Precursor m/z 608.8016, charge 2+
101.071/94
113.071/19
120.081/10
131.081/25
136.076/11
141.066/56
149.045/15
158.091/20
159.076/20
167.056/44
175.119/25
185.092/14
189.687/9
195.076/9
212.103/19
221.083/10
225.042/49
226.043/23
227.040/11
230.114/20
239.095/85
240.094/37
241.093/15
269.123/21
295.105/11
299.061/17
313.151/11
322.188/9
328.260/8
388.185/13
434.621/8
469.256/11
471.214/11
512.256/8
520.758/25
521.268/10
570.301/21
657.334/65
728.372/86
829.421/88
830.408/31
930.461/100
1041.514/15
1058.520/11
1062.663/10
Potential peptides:
1. GTQTTASTFFR, probability 99%
Formula: C53H81N15O18
Calculated mass: 1215.5884 Da
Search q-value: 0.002
Cleavage: one end was not made by the enzyme
Order not shown by the fragments: G1-T2
Matched peaks: 101.071: immonium Q | 120.081: immonium F | 131.081: a2 | 141.066: b2-H2O | 158.091: y1-NH3 | 159.076: b2 | 175.119: y1 | 212.103: int TQ-H2O | 230.114: int TQ | 269.123: b3-H2O | 322.188: y2 | 388.185: b4 | 469.256: y3 | 471.214: b5-H2O | 520.758: y9-H2O²⁺ | 570.301: y4 | 657.334: y5 | 728.372: y6 | 829.421: y7 | 930.461: y8 | 1058.520: y9

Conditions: Organisms in this study: Physcomitrium patens and Arabidopsis thaliana. The enzyme used for digestion was trypsin. MS instrument: Q Exactive.